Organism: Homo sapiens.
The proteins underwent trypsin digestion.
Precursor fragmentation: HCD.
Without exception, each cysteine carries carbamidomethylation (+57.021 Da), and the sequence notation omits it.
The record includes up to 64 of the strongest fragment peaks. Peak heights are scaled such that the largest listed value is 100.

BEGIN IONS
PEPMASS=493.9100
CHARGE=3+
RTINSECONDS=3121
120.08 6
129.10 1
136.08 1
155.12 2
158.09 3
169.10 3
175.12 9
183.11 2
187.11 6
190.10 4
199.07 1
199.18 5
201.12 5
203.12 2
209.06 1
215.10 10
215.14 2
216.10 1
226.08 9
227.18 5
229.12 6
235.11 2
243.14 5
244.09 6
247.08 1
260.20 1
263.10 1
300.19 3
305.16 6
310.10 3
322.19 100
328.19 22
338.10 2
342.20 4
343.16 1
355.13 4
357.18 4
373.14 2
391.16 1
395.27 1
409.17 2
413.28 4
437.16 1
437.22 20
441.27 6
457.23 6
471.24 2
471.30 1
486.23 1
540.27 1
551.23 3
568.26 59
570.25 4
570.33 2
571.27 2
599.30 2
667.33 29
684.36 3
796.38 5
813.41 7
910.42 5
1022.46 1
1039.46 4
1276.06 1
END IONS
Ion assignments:
m/z 175.12: y1 +R
m/z 322.19: y2 +F
m/z 437.22: y3 +D
m/z 568.26: y4 +M
m/z 667.33: y5 +V
m/z 796.38: y6 +Q[+0.9840]
m/z 910.42: y7 +N
m/z 1039.46: y8 +E
m/z 215.10: b2 +VD
m/z 328.19: b3 +I
m/z 441.27: b4 +I
m/z 684.36: b6 +EN
m/z 813.41: b7 +Q[+0.9840]
m/z 158.09: y1-NH3
m/z 305.16: y2-NH3
m/z 551.23: y4-NH3
m/z 187.11: a2
m/z 300.19: a3
m/z 413.28: a4
m/z 199.18: int(II-CO)
m/z 201.12: int(DI-CO)
m/z 215.14: int(IE-CO)
m/z 216.10: int(EN-CO)
m/z 226.08: int(EN-H2O)
m/z 227.18: int(II)
m/z 229.12: int(DI)
m/z 235.11: int(DF-CO)
m/z 243.14: int(IE)
m/z 244.09: int(EN)
m/z 247.08: int(MD)
m/z 263.10: int(DF)
m/z 342.20: int(DII)
m/z 343.16: int(NQ[+0.9840]V)
m/z 355.13: int(ENQ[+0.9840]-H2O)
m/z 357.18: int(IEN)
m/z 373.14: int(ENQ[+0.9840])
m/z 471.24: int(DIIE)
m/z 486.23: int(IENQ[+0.9840])
m/z 120.08: imm F
Proposed peptide: VDIIENQ[+0.9840]VMDFR 0.80 / VDIIEN[+0.9840]QVMDFR 0.05
The peaks do not settle the modification site.
Source protein: Glutathione S-transferase Mu 3 (GSTM3, P21266) | Protein positions: 101-112 | Taxon: Homo sapiens | Observed mass: 1478.708 Da